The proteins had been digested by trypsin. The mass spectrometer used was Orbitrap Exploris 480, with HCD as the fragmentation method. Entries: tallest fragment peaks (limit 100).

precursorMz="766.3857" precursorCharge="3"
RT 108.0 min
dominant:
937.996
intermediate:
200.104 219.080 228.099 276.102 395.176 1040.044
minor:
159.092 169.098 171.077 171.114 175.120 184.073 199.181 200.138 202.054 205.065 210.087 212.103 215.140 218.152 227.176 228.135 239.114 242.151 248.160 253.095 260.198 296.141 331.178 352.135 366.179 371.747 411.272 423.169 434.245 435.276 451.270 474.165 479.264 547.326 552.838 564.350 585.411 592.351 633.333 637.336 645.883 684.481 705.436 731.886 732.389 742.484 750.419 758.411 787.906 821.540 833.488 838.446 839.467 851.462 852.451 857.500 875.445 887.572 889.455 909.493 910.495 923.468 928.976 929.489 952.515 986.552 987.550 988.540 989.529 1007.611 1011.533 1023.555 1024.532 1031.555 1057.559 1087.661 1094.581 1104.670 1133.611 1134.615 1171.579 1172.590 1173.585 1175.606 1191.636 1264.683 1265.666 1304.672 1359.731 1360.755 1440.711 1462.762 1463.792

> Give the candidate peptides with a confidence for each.
AM(+15.99)GFPFDRPAPAATTLSDFLR
ID confidence: 99%

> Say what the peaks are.
175.120 [y1] | 435.276 [y3] | 637.336 [y5] | 750.419 [y6] | 851.462 [y7] | 952.515 [y8] | 1023.555 [y9] | 1094.581 [y10] | 1191.636 [y11] | 1359.731 [y13] | 758.411 [y14(2+)] | 889.455 [y16(2+)] | 937.996 [y17(2+)] | 1011.533 [y18(2+)] | 1040.044 [y19(2+)] | 219.080 [b2] | 276.102 [b3] | 423.169 [b4] | 928.976 [y17-18(2+)] | 929.489 [y17-17(2+)] | 212.103 [b3-64] | 395.176 [a4] | 352.135 [M(+15.99)GF internal]

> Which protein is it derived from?
Phenoloxidase subunit 1 (Q27451), residues 642 to 662; number of other genes with the same peptide: 3.

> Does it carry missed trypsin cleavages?
No.

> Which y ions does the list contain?
y1, y3, y5, y6, y7, y8, y9, y10, y11, y13, y14, y16, y17, y18 and y19.

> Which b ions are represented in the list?
b2, b3 and b4.